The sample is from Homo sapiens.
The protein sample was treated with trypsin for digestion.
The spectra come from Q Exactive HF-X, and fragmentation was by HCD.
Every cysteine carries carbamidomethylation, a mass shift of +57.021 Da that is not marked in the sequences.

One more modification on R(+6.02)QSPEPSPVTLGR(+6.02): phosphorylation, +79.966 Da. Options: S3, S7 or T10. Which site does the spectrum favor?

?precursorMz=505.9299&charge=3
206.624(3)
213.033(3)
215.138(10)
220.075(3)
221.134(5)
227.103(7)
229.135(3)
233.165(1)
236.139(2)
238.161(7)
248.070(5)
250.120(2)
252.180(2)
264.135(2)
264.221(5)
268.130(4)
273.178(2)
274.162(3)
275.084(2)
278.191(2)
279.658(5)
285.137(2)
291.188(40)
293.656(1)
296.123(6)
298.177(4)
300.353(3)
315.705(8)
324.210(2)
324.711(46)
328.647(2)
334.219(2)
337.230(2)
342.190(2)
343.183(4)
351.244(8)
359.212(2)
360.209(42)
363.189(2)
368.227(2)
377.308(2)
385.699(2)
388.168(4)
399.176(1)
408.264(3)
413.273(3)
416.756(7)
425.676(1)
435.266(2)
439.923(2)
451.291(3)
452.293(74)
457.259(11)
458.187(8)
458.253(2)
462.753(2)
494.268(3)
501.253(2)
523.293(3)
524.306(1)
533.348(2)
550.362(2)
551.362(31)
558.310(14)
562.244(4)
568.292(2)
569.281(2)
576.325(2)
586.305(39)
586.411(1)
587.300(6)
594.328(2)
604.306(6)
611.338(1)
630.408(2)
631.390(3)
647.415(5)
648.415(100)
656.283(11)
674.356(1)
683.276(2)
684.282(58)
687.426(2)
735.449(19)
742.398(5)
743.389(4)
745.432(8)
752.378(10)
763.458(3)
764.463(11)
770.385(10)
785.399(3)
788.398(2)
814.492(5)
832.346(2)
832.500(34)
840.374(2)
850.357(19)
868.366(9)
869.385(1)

Putting the modification on S3 matches b5 at 684.282, y7 at 735.449 and y8 at 832.500; putting it on S7 does not. The ion evidence from y4 at 452.293, y6 at 648.415 and b5 at 684.282 matches a modified S3 and not a modification on T10. The modification is located at S3, i.e. R(+6.02)QS(+79.97)PEPSPVTLGR(+6.02).

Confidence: firm, 99%
Peak labels:
238.16,y2 +GR(+6.02)
351.24,y3 +L
452.29,y4 +T
551.36,y5 +V
648.42,y6 +P
324.71,y6^2
735.45,y7 +S
368.23,y7^2
832.50,y8 +P
416.76,y8^2
291.19,b2 +R(+6.02)Q
458.19,b3 +S(+79.97)
684.28,b5 +PE
868.37,b7 +PS
221.13,y2-NH3
334.22,y3-NH3
435.27,y4-NH3
533.35,y5-H2O
630.41,y6-H2O
631.39,y6-NH3
315.71,y6-H2O^2
814.49,y8-H2O
273.18,b2-H2O
274.16,b2-NH3
360.21,b3-H3PO4
457.26,b4-H3PO4
229.14,b4-H3PO4^2
586.31,b5-H3PO4
293.66,b5-H3PO4^2
770.39,b7-H3PO4
850.36,b7-H2O
385.70,b7-H3PO4^2
656.28,a5
840.37,a7
215.14,int TL
227.10,int PE
298.18,int PVT